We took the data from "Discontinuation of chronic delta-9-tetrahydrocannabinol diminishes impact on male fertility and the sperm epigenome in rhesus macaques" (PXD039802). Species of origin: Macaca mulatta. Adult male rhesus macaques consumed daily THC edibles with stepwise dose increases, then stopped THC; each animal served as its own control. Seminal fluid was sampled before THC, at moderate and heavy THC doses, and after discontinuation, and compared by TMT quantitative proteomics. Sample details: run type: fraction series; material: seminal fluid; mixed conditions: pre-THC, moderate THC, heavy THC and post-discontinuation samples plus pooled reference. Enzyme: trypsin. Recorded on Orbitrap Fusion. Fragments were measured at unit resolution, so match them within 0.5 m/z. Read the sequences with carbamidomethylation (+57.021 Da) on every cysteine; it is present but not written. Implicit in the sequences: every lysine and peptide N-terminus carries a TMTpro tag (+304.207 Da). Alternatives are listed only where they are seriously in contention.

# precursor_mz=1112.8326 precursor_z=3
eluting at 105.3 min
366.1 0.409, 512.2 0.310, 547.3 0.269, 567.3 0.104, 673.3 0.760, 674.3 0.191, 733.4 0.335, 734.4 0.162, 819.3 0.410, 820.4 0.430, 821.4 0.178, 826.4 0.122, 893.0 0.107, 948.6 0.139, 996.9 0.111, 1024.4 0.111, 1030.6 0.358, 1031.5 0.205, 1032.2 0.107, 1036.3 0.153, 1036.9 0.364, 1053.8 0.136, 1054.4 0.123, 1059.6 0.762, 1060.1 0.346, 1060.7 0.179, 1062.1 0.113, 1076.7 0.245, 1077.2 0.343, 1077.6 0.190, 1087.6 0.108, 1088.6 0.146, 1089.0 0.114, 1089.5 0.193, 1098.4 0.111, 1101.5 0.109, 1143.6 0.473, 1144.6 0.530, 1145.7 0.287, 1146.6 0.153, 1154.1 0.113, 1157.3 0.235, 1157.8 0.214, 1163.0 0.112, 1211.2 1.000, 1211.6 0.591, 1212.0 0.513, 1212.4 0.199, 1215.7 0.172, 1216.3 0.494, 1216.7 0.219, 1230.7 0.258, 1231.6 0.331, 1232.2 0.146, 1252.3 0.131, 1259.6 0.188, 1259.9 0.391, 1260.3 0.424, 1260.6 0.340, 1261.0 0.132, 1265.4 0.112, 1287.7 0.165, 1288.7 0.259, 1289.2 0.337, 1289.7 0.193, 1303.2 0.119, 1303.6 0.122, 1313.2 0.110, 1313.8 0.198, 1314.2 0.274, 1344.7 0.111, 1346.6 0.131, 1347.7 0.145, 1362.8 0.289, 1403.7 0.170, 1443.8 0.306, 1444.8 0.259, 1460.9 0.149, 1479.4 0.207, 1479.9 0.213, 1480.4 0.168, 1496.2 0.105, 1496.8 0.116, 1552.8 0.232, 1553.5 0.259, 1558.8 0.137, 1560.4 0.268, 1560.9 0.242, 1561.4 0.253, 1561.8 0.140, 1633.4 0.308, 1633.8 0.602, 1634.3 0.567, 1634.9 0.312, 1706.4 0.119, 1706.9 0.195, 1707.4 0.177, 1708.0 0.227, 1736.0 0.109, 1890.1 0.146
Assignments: 547.3 [y5]; 733.4 [y7 +SV]; 820.4 [y8 +S]; 1030.6 [y10 +PL]; 1087.6 [y11 +G]; 1144.6 [y12 +G]; 1231.6 [y13 +S]; 1346.6 [y14 +D]; 1403.7 [y15 +G]; 996.9 [y20 2+]; 1054.4 [y22 2+ +GG]; 567.3 [b2 +MM]; 826.4 [b4 +CV]; 1143.6 [b7 +GFL]; 1230.7 [b8 +S]; 1287.7 [b9 +G]; 1344.7 [b10 +G]; 1443.8 [b11 +V]; 1558.8 [b12 +D]; 1496.2 [b27 2+]; 1553.5 [b28 2+ +D]; 1154.1 [b20 2+ or y24 2+]; 734.4 [y7 M+1]; 821.4 [y8 M+1]; 1031.5 [y10 M+1]; 1145.7 [y12 M+1]; 1444.8 [b11 M+1]
Likeliest peptide: MMCVGFLSGGVDSCQGDSGGPLSSVEADGR
P(correct): 99%
Modified residues: only the fixed ones
Monoisotopic mass: 3335.4851 Da
Precursor mass error: -2.7 ppm
Cleavages seen: 19 of 29
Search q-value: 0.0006
Order not shown by the fragments: M1-M2, C3-V4, G5-L7, S13-Q15, P21-L22, S24-V25, E26-A27, G29-R30